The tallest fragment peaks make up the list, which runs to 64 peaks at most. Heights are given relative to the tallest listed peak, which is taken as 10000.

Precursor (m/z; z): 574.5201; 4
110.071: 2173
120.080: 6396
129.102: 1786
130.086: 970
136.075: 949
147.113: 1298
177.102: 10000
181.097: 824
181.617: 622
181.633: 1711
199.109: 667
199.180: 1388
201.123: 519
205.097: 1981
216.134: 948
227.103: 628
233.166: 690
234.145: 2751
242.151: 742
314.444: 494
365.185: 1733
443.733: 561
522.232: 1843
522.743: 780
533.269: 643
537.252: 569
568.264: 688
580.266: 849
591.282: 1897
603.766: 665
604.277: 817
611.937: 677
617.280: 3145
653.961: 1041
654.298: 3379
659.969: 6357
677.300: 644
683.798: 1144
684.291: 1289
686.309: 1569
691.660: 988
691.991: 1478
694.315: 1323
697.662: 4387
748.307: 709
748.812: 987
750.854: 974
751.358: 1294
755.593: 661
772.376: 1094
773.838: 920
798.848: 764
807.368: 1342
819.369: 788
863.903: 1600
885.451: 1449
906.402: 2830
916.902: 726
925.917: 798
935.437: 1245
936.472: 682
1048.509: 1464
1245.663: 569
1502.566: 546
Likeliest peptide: GFIQFRPGGEYHSNNPEMSK
Conf.: 0.99
Mods: none
Chemical formula: C101H147N29O31S
Monoisotopic mass: 2294.0539 Da
Mass error: -1.1 ppm
Share of listed intensity explained: 59%
Backbone bonds with an ion: 13 of 19
Peaks accounted for:
| m/z | ion |
|---|---|
| 147.113 | y1 |
| 234.145 | y2 |
| 365.185 | y3 |
| 591.282 | y5 |
| 819.369 | y7 |
| 906.402 | y8 |
| 522.232 | y9^2 |
| 603.766 | y10^2 |
| 773.838 | y14^2 |
| 568.264 | y15^3 |
| 617.280 | y16^3 |
| 659.969 | y17^3 |
| 697.662 | y18^3 |
| 205.097 | b2 |
| 129.102 | y1-H2O |
| 130.086 | y1-NH3 |
| 216.134 | y2-H2O |
| 916.902 | y16-NH3^2 |
| 443.733 | b8-NH3^2 |
| 177.102 | a2 |
| 199.109 | int. PE-CO |
| 227.103 | int. PE |
| 242.151 | int. IQ |
| 110.071 | imm. H |
| 120.080 | imm. F |
| 136.075 | imm. Y |

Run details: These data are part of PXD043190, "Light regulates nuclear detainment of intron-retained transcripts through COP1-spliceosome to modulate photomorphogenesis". The sample was taken from Arabidopsis thaliana. Sample details: genotype: DCS1 overexpression (YFP tag); treatment: immunoprecipitation bait DCS1 (YFP tag). Proteolytic enzyme: trypsin. Tandem mass spectra were obtained on Orbitrap Fusion by means of HCD fragmentation.